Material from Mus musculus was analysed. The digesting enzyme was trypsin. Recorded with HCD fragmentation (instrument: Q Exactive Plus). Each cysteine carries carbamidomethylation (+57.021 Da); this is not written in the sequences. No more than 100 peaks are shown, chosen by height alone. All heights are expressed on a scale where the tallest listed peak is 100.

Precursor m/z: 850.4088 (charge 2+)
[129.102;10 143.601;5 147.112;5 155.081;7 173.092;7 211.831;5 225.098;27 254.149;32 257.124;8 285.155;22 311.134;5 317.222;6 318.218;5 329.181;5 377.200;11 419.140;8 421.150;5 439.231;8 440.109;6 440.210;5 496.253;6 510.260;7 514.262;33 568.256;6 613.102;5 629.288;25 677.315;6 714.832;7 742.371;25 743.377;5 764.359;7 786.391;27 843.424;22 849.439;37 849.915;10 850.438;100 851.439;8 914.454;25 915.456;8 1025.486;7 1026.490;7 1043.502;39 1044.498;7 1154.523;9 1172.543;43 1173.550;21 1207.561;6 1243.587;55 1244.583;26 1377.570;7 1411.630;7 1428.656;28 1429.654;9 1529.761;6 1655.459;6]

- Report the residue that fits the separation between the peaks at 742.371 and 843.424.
  Peak-to-peak difference 101.053; matches threonine (T), residue mass 101.048.

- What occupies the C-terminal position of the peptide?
  Lysine (K).

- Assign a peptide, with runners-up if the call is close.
  ATVGQAEEATIDHTEK
Probability correct: 99%

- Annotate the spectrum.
  129.102 is y1-18, 147.112 is y1, 155.081 is b2-18, 173.092 is b2, 254.149 is b3-18, 257.124 is internal-GQA, 285.155 is internal-VGQ, 329.181 is b4, 377.200 is y3, 439.231 is b5-18, 440.210 is b5-17, 496.253 is y4-18, 510.260 is b6-18, 514.262 is y4, 629.288 is y5, 677.315 is y12-18^2, 714.832 is y13^2, 742.371 is y6, 743.377 is y6 13C, 764.359 is y14^2, 843.424 is y7, 914.454 is y8, 915.456 is y8 13C, 1025.486 is y9-18, 1026.490 is y9-18 13C, 1043.502 is y9, 1044.498 is y9 13C, 1154.523 is y10-18, 1172.543 is y10, 1173.550 is y10 13C, 1243.587 is y11, 1244.583 is y11 13C, 1411.630 is y13-17, 1428.656 is y13, 1429.654 is y13 13C

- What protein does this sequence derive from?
  A-kinase anchor protein 5 (Akap5, D3YVF0), residues 378 to 393.

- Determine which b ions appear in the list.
  b2 and b4.

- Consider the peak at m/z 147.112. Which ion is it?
  You are looking at y1 at m/z 147.112, which corresponds to the last residue (K), charge 1+.

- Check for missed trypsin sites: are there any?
  Missed cleavages: none.